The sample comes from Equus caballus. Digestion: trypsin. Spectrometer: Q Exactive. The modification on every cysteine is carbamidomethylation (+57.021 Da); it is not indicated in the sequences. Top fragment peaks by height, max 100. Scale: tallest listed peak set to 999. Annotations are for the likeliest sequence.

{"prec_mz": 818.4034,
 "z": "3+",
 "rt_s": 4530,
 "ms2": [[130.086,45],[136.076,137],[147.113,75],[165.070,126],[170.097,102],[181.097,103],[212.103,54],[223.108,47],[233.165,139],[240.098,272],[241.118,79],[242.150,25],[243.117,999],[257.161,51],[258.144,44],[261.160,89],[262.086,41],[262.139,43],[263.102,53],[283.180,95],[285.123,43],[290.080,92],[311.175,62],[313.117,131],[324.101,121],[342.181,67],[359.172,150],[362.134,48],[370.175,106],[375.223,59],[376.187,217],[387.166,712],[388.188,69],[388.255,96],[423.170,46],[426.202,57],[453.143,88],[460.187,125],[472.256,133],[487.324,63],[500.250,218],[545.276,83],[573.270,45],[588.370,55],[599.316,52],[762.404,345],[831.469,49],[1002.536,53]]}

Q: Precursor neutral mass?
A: 2452.188 Da, calculated as (m/z − 1.00728) × 3.

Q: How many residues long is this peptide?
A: The peptide is 21 residues long.

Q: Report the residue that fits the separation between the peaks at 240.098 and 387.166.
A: Spacing 147.068 -> phenylalanine (F), residue mass 147.068.

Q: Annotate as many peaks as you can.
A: 147.113 = y1 +K | 388.255 = y3 +LQ | 487.324 = y4 +V | 588.370 = y5 +T | 831.469 = y7 +GW | 1002.536 = y9 +GN | 240.098 = b2 +(-17.03)-QQ | 387.166 = b3 +F | 500.250 = b4 +L | 599.316 = b5 +V | 130.086 = y1-NH3 | 257.161 = y2-H2O | 258.144 = y2-NH3 | 212.103 = a2 | 359.172 = a3 | 472.256 = a4 | 423.170 = int. VYC | 453.143 = int. YCE | 136.076 = imm. Y

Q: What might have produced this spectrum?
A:
#1 (-17.03)-QQFLVYCEIDATGNGWTVLQK [0.90]

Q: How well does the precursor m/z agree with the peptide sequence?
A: Calculation gives m/z 818.3984, hence an error of +6.1 ppm.